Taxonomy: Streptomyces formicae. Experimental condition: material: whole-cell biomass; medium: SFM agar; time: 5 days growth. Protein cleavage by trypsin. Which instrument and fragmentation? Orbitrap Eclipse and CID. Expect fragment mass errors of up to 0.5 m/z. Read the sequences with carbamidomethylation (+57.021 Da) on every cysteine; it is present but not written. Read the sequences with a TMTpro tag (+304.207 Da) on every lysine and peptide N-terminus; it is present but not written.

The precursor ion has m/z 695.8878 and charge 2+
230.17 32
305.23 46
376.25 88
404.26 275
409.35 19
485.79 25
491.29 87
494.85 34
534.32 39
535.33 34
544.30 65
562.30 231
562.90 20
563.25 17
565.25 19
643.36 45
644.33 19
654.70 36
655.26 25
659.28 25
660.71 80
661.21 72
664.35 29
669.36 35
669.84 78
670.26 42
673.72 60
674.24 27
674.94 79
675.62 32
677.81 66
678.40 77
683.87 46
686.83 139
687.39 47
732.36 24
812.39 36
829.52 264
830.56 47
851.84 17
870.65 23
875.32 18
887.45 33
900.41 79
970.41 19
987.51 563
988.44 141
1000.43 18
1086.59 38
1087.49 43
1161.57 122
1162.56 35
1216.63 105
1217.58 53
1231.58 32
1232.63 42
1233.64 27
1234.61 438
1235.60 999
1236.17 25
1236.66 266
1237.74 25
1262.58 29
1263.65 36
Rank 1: VSAPPMTVER
Match confidence: 0.99
Modified residues: only the fixed ones | Monoisotopic mass: 1389.7611 Da | Explained intensity: 39% | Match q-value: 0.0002 | Protein: FAD-binding protein (KY5_6674, A0A291QJE3) | Location: 419-428 | Residues whose order the peaks leave open: P5-M6, T7-V8
Peaks accounted for:
376.25,a1
404.26,b1
491.29,b2
534.32,a3
544.30,b3-H2O
562.30,b3
659.28,b4
686.83,parent-H2O^2+
732.36,y6
812.39,y7-NH3
829.52,y7
830.56,y7 isotope
887.45,b6
900.41,y8
987.51,y9
1087.49,b8
1216.63,b9
1217.58,b9 isotope